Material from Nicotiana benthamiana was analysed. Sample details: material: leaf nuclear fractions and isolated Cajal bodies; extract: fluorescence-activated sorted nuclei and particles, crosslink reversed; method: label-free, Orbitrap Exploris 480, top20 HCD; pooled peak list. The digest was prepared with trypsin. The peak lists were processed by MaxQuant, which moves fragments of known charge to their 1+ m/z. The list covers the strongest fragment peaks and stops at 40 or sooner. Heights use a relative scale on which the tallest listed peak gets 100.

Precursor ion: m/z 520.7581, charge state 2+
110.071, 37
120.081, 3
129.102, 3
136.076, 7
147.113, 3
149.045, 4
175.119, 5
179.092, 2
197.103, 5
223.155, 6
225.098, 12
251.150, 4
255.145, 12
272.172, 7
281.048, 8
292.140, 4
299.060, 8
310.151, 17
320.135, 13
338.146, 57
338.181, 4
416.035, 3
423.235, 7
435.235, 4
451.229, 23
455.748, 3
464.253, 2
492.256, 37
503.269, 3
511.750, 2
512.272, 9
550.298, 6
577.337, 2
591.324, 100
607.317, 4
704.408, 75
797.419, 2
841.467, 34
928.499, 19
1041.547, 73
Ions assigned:
- imm. Y, 136.076
- y1-H2O, 129.102
- y1, 147.113
- y7, 797.419
- prec-H2O++, 511.750
- y4, 464.253
- y5, 577.337
Candidate: (ac)-NSGYLAM(ox)VK
Assignment confidence: uncertain, 40%